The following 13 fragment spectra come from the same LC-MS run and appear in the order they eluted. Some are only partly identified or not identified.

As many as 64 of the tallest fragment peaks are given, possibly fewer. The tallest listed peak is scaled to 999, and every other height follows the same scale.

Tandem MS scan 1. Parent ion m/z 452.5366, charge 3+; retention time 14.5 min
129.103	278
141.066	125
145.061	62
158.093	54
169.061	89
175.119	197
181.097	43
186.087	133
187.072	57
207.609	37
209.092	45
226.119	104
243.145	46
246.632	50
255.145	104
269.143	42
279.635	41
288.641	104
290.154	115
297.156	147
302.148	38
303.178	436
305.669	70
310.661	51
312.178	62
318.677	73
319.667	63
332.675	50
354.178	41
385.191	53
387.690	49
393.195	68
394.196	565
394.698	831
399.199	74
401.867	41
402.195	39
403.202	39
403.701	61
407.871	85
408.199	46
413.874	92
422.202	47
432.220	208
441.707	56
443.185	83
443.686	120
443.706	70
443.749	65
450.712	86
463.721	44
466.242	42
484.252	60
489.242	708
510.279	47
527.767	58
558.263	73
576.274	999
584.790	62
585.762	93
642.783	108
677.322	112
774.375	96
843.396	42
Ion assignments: 175.119 y_1, 303.178 y_3, 432.220 y_4, 489.242 y_5, 576.274 y_6, 288.641 y_6²⁺, 677.322 y_7, 774.375 y_8, 387.690 y_8²⁺, 585.762 y_11²⁺, 642.783 y_12²⁺, 186.087 b_2, 207.609 y_4-H2O²⁺, 558.263 y_6-H2O, 279.635 y_6-H2O²⁺, 843.396 y_9-H3PO4, 422.202 y_9-H3PO4²⁺, 169.061 b_2-NH3, 297.156 b_3-NH3, 484.252 b_5-H3PO4, 158.093 a_2, 145.061 internal SG, 187.072 internal GE, 243.145 internal NK
Sequences that fit:
1) ANKTS(ph)PTSGEGAR: 98%
Chemical formula: C50H87N18O24P
Backbone bonds with an ion: 9 of 12
Order not shown by the fragments: K3-S5, G11-A12

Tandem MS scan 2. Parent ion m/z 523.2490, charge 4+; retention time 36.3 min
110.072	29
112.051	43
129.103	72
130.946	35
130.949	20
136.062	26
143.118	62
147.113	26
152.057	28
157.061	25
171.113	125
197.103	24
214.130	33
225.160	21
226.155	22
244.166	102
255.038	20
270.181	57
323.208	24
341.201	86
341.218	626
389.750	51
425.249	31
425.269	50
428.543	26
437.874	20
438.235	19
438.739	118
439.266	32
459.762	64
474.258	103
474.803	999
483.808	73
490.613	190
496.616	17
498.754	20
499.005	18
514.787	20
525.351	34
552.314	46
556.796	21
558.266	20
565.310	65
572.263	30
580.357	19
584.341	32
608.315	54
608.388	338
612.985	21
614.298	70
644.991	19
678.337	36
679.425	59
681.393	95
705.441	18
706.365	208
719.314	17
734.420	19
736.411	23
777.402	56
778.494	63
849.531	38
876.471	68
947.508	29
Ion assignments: 147.113 y_1, 244.166 y_2, 584.341 y_5, 681.393 y_6, 341.201 y_6²⁺, 425.249 y_8²⁺, 255.038 b_2, 129.103 y_1-H2O, 226.155 y_2-H2O, 734.420 y_7-H2O, 157.061 b_2-H3PO4, 572.263 b_11-H3PO4²⁺, 498.754 prec-H3PO4⁴⁺, 110.072 imm H, 499.005 prec-H3PO4⁴⁺+i
Sequences that fit:
1) SS(ph)PESASHQLHPAPPDKPK: 60%
2) S(ph)SPESASHQLHPAPPDKPK: 20%

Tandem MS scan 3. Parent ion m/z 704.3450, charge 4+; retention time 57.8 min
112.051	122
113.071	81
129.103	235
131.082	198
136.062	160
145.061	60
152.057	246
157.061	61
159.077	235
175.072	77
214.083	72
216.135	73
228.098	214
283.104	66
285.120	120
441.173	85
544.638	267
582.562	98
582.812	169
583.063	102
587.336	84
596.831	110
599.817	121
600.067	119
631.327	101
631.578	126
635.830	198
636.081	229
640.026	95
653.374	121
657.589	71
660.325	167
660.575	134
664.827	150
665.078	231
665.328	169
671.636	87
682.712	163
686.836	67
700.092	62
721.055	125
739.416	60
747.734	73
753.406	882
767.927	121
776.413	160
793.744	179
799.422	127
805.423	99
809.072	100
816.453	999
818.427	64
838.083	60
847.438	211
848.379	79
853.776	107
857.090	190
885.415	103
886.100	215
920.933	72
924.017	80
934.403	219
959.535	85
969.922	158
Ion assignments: 653.374 y_6, 596.831 y_11²⁺, 739.416 y_14²⁺, 767.927 y_15²⁺, 816.453 y_16²⁺, 544.638 y_16³⁺, 587.336 y_17³⁺, 924.017 y_18²⁺, 959.535 y_19²⁺, 640.026 y_19³⁺, 682.712 y_20³⁺, 721.055 y_21³⁺, 753.406 y_22³⁺, 809.072 y_23³⁺, 838.083 y_24³⁺, 857.090 y_25³⁺, 886.100 y_26³⁺, 664.827 y_26⁴⁺, 159.077 b_2, 228.098 b_3-H2O, 285.120 b_4-H2O, 131.082 a_2, 700.092 prec-NH3⁴⁺, 145.061 internal SG, 157.061 internal SS-H2O, 175.072 internal SS, 216.135 internal SK, 665.078 y_26⁴⁺+i, 665.328 y_26⁴⁺+2i
Sequences that fit:
1) ASSGSS(ph)PN(deam)QASKPGATLASQPRPPVQGR: 65%
2) ASSGSS(ph)PNQ(deam)ASKPGATLASQPRPPVQGR: 15%
3) ASSGSS(ph)PNQASKPGATLASQPRPPVQGR via the M+1 peak: 5%

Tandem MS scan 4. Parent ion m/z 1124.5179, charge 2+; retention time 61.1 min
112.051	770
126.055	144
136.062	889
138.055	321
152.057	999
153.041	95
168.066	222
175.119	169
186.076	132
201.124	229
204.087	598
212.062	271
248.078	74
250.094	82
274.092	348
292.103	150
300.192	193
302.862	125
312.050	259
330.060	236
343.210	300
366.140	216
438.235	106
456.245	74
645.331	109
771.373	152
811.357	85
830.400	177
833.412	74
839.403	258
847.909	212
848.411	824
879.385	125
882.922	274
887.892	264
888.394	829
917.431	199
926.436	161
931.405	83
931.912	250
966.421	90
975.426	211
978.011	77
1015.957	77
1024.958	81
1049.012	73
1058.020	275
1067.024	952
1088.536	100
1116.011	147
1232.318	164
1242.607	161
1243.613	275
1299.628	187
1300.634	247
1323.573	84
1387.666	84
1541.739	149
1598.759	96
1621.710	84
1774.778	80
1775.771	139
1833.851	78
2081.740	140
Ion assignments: 175.119 y_1, 343.210 y_3, 645.331 y_7, 833.412 y_9, 1088.536 y_12, 1242.607 y_14, 1299.628 y_15, 1774.778 y_20, 887.892 y_20²⁺, 931.405 y_21²⁺, 201.124 b_2, 300.192 b_3, 917.431 y_10-NH3, 879.385 y_20-NH3²⁺, 456.245 b_5-H2O, 1116.011 prec-NH3²⁺, 1300.634 y_15+i, 1775.771 y_20+i
Sequences that fit:
1) TVVSSPGPGS(ph)GPGPGTTSGASSPAR: 55%
2) TVVSS(ph)PGPGSGPGPGTTSGASSPAR: 25%
3) TVVS(ph)SPGPGSGPGPGTTSGASSPAR: 5%

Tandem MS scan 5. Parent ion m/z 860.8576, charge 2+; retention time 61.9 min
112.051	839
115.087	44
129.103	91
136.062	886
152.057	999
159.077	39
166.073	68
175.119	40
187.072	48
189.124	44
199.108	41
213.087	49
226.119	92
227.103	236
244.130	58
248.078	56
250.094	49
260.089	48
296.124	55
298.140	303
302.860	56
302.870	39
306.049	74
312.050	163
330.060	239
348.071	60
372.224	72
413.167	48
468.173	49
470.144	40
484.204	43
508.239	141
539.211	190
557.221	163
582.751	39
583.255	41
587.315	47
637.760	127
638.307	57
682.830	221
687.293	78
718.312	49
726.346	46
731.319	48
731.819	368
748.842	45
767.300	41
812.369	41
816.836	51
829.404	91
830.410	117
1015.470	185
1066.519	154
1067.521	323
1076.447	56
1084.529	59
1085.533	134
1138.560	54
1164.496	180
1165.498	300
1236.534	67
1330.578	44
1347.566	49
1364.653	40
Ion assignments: 189.124 y_2, 829.404 y_7, 1164.496 y_10, 582.751 y_10²⁺, 731.319 y_13²⁺, 260.089 b_3, 557.221 b_6, 637.760 b_12²⁺, 1066.519 y_10-H3PO4, 468.173 b_5-H2O, 539.211 b_6-H2O, 583.255 y_10²⁺+i
Sequences that fit:
1) DGSPEAPAS(ph)PEREEVA: 80%

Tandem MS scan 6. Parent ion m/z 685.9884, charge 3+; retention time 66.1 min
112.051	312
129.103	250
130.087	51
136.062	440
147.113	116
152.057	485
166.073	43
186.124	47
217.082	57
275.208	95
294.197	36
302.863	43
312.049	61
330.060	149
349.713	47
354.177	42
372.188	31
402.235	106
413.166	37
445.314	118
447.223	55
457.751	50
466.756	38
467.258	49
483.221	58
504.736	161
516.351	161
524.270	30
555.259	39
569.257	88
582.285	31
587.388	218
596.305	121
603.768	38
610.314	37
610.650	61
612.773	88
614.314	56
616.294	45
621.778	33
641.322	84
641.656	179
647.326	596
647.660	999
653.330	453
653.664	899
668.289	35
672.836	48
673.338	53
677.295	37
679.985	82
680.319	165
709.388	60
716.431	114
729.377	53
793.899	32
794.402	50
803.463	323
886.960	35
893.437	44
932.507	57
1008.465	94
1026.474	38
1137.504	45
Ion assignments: 147.113 y_1, 275.208 y_2, 445.314 y_4, 516.351 y_5, 587.388 y_6, 294.197 y_6²⁺, 716.431 y_7, 803.463 y_8, 402.235 y_8²⁺, 932.507 y_9, 466.756 y_9²⁺, 524.270 y_10²⁺, 372.188 b_4, 614.314 b_6, 129.103 y_1-H2O, 130.087 y_1-NH3, 349.713 y_7-H2O²⁺, 457.751 y_9-H2O²⁺, 616.294 y_12-H3PO4²⁺, 672.836 y_13-H3PO4²⁺, 729.377 y_14-H3PO4²⁺, 793.899 y_15-H3PO4²⁺, 354.177 b_4-H2O, 483.221 b_5-H2O, 596.305 b_6-H2O, 709.388 b_7-H2O, 1026.474 b_10-H3PO4, 621.778 b_12-H3PO4²⁺, 653.330 prec-H3PO4³⁺, 679.985 prec-H2O³⁺, 680.319 prec-NH3³⁺, 653.664 prec-H3PO4³⁺+i, 673.338 y_13-H3PO4²⁺+i, 794.402 y_15-H3PO4²⁺+i
Sequences that fit:
1) EGGKELLS(ph)N(deam)DESEAAGLKK: 90%
Chemical formula: C82H139N22O37P
Backbone bonds with an ion: 11 of 18
Order not shown by the fragments: E1-K4, E5-L6, L7-N9, G16-L17

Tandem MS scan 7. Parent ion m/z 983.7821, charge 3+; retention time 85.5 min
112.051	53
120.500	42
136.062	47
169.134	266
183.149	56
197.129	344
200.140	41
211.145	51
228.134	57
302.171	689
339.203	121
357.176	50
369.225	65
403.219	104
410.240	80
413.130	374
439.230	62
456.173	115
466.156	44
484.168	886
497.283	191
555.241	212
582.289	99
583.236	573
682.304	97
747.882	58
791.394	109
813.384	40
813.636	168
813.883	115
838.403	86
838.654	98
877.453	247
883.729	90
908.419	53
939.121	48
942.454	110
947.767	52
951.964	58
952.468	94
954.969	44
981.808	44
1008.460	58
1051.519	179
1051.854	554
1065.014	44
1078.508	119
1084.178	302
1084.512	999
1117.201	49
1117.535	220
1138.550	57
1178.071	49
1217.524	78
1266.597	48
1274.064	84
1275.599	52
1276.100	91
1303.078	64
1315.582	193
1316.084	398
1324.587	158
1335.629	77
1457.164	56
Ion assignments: 302.171 y_3, 403.219 y_4, 228.134 b_2, 357.176 b_3, 942.454 b_9, 908.419 b_17²⁺, 1217.524 b_22²⁺, 1274.064 b_23²⁺, 1324.587 b_24²⁺, 1275.599 b_24-H3PO4²⁺, 1315.582 b_24-H2O²⁺, 1316.084 b_24-NH3²⁺, 200.140 a_2, 339.203 internal PIQ, 555.241 internal PSGTDP, 1276.100 b_24-H3PO4²⁺+i
Sequences that fit:
1) NIEKPSGTDPAGRDS(ph)PIQSC(cam)QDLTPVS: 80%
2) NIEKPSGTDPAGRDSPIQS(ph)C(cam)QDLTPVS: 10%

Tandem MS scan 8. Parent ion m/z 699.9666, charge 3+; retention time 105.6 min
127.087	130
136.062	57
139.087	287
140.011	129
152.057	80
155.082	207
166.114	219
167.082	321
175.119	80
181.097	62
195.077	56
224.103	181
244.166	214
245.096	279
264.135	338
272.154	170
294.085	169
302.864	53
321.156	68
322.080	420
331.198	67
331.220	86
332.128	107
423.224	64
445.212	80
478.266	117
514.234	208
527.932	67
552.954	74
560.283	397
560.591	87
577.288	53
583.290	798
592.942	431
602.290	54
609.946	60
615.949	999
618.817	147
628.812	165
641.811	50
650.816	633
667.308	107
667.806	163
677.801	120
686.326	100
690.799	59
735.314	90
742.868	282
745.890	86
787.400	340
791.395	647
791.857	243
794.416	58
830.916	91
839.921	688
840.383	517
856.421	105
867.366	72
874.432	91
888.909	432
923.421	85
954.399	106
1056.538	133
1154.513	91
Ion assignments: 175.119 y_1, 331.220 y_2, 166.114 y_2²⁺, 272.154 y_4²⁺, 677.801 y_11²⁺, 735.314 y_12²⁺, 791.857 y_13²⁺, 840.383 y_14²⁺, 888.909 y_15²⁺, 592.942 y_15³⁺, 155.082 b_2, 322.080 b_3, 628.812 y_11-H3PO4²⁺, 686.326 y_12-H3PO4²⁺, 742.868 y_13-H3PO4²⁺, 791.395 y_14-H3PO4²⁺, 839.921 y_15-H3PO4²⁺, 923.421 y_16-H3PO4²⁺, 224.103 b_3-H3PO4, 321.156 b_4-H3PO4, 127.087 a_2, 294.085 a_3, 667.308 prec-H3PO4³⁺, 423.224 internal PPLN(deam)
Sequences that fit:
1) GPS(ph)PPLN(deam)GNILSC(cam)S(ph)PDRR: 65%

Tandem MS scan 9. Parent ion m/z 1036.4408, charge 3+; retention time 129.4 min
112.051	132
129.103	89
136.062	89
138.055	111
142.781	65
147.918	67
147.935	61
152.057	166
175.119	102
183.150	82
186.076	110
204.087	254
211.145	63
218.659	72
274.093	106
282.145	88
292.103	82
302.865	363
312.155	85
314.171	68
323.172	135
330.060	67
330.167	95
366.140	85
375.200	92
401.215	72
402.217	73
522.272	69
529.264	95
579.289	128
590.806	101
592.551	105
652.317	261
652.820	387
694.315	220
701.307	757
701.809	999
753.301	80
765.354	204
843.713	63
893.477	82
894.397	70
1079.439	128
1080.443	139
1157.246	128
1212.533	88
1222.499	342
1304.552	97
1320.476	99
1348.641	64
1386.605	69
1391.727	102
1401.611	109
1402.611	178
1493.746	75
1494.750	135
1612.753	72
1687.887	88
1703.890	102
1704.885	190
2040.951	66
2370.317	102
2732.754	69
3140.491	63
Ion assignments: 175.119 y_1, 375.200 y_3, 522.272 y_4, 579.289 y_5, 694.315 y_6, 765.354 y_7, 894.397 y_8, 330.167 b_3, 529.264 b_5, 1222.499 b_12, 1079.439 y_10-NH3, 312.155 b_3-H2O, 1080.443 y_10-NH3+i
Sequences that fit:
1) ESLAQGPDAAT(ph)TDELSSLGSDSEAN(deam)GFAER via the M+1 peak: 75%

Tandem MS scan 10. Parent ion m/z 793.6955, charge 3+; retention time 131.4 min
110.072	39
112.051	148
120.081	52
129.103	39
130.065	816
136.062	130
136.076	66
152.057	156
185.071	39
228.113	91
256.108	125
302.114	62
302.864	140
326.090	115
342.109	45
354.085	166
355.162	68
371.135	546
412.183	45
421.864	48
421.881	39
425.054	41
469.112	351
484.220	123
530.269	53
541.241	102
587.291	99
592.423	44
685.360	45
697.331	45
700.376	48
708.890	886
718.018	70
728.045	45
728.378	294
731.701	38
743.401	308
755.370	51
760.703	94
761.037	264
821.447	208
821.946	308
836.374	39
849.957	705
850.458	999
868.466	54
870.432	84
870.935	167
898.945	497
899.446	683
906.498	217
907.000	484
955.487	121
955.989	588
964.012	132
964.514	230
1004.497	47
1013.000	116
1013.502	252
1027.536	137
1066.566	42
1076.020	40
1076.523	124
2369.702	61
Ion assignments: 530.269 y_5, 587.291 y_6, 700.376 y_7, 868.466 y_9, 1066.566 y_11, 708.890 y_14²⁺, 870.432 y_17²⁺, 898.945 y_18²⁺, 955.487 y_19²⁺, 1013.000 y_20²⁺, 354.085 b_2, 469.112 b_3, 850.458 y_9-H2O, 743.401 y_15-H3PO4²⁺, 821.447 y_17-H3PO4²⁺, 849.957 y_18-H3PO4²⁺, 906.498 y_19-H3PO4²⁺, 964.012 y_20-H3PO4²⁺, 1004.497 y_20-NH3²⁺, 256.108 b_2-H3PO4, 371.135 b_3-H3PO4, 484.220 b_4-H3PO4, 541.241 b_5-H3PO4, 697.331 b_7-H3PO4, 326.090 a_2, 760.703 prec-H3PO4³⁺, 302.114 internal WD, 761.037 prec-H3PO4³⁺+i, 821.946 y_17-H3PO4²⁺+i, 870.935 y_17²⁺+i, 899.446 y_18²⁺+i, 907.000 y_19-H3PO4²⁺+i, 955.989 y_19²⁺+i, 964.514 y_20-H3PO4²⁺+i, 1013.502 y_20²⁺+i
Sequences that fit:
1) S(ph)WDLGGVS(ph)PPRPTPALGPGSNR via the M+1 peak: 99%
Chemical formula: C97H154N30O36P2
Backbone bonds with an ion: 10 of 21
Order not shown by the fragments: S1-W2, G6-S8, P9-R11, P12-T13, P14-A15, P18-R22

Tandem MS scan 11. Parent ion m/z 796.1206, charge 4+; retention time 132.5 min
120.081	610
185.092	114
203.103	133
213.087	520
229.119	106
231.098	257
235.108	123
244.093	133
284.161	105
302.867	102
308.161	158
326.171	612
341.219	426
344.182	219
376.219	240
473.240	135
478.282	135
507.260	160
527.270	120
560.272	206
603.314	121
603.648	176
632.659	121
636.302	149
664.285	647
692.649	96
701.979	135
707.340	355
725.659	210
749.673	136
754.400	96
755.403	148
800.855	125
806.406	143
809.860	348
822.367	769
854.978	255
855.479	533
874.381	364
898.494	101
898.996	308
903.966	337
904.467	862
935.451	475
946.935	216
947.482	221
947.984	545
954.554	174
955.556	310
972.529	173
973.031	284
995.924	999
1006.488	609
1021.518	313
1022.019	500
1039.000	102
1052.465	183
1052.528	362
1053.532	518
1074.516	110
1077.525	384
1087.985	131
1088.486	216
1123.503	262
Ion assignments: 376.219 y_3, 507.260 y_4, 636.302 y_5, 707.340 y_6, 822.367 y_7, 935.451 y_8, 1006.488 y_9, 1077.525 y_10, 809.860 b_15²⁺, 874.381 b_16²⁺, 995.924 b_18²⁺, 664.285 b_18³⁺, 1052.465 b_19²⁺, 701.979 b_19³⁺, 1087.985 b_20²⁺, 725.659 b_20³⁺, 1123.503 b_21²⁺, 800.855 b_15-H2O²⁺, 946.935 b_18-H3PO4²⁺, 1039.000 b_20-H3PO4²⁺, 1074.516 b_21-H3PO4²⁺, 326.171 internal TIE-H2O, 344.182 internal TIE, 1088.486 b_20²⁺+i
Sequences that fit:
1) KKSEPSS(ph)PDHGSSTIEQDLAALDAEMTQK via the M+1 peak: 40%
2) KKSEPS(ph)SPDHGSSTIEQDLAALDAEMTQK via the M+1 peak: 15%
3) KKS(ph)EPSSPDHGSSTIEQDLAALDAEMTQK via the M+1 peak: 15%
4) KKSEPSSPDHGS(ph)STIEQDLAALDAEMTQK via the M+1 peak: 5%

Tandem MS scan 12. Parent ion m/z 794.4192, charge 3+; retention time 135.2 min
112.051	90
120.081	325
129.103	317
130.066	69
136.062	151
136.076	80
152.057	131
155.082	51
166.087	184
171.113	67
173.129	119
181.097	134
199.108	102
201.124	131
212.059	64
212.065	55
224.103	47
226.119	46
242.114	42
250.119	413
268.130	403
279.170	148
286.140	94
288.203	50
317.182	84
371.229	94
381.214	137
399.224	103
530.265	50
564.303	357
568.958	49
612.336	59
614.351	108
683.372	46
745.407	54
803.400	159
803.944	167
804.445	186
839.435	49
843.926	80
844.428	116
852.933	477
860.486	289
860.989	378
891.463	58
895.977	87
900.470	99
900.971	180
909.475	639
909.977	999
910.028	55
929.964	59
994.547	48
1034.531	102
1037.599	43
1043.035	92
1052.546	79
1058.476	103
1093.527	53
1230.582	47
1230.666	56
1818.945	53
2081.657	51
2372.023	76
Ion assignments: 166.087 y_1, 279.170 y_2, 564.303 y_5, 317.182 b_3, 614.351 b_6, 1093.527 b_10, 803.400 b_15²⁺, 852.933 b_16²⁺, 909.475 b_17²⁺, 199.108 b_4-NH3²⁺, 683.372 b_7-H3PO4, 803.944 b_16-H3PO4²⁺, 843.926 b_16-H2O²⁺, 860.486 b_17-H3PO4²⁺, 900.470 b_17-H2O²⁺, 1043.035 b_20-H2O²⁺, 268.130 internal PTS-H2O, 286.140 internal PTS, 399.224 internal IPTS, 612.336 internal PQSSLV, 120.081 imm F, 804.445 b_16-H3PO4²⁺+i, 844.428 b_16-H2O²⁺+i, 860.989 b_17-H3PO4²⁺+i, 900.971 b_17-H2O²⁺+i, 909.977 b_17²⁺+i
Sequences that fit:
1) STKPSLS(ph)PSKPQSSLVIPTSLF: 85%
Chemical formula: C104H174N25O36P
Backbone bonds with an ion: 8 of 21
Order not shown by the fragments: S1-K3, P4-L6, S7-K10, P11-L15, P18-S20

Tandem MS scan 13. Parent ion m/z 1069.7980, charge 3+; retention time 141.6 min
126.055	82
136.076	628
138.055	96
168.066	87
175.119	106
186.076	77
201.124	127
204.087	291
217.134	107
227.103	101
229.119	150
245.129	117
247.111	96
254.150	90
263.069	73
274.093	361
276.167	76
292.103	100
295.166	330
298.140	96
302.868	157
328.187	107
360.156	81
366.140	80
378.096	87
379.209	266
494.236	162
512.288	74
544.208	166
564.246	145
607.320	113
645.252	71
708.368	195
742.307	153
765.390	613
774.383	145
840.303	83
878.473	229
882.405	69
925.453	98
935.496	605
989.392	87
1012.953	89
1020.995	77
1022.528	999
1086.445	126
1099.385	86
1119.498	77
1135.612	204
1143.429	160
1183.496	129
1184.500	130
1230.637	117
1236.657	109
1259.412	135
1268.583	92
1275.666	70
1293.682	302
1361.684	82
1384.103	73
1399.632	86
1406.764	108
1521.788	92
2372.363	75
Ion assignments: 295.166 y_2, 989.392 y_8, 1086.445 y_9, 1183.496 y_10, 360.156 b_3, 564.246 b_5, 774.383 b_7, 1119.498 y_10-CH4SO, 136.076 imm Y, 1184.500 y_10+i
Sequences that fit:
1) FDPFGPIGTS(ph)PPGPNPDHLPPPGYDDM(ox)YL via the M+1 peak: 65%
2) FDPFGPIGT(ph)SPPGPN(deam)PDHLPPPGYDDM(ox)YL: 15%
3) FDPFGPIGT(ph)SPPGPNPDHLPPPGYDDM(ox)YL via the M+1 peak: 5%

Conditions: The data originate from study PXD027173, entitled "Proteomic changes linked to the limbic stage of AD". The specimen is from Homo sapiens. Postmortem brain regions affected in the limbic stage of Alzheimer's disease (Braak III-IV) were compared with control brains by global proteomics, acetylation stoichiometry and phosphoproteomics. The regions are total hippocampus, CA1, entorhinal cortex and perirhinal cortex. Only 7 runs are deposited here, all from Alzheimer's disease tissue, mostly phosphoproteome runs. The sample: material: brain tissue, entorhinal cortex; clinical group: Alzheimer's disease (Braak stage III-IV); extract: Fe(III)-IMAC phosphopeptide enrichment. Digestion of the proteins employed trypsin. Fragmentation: HCD; instrument: Q Exactive HF.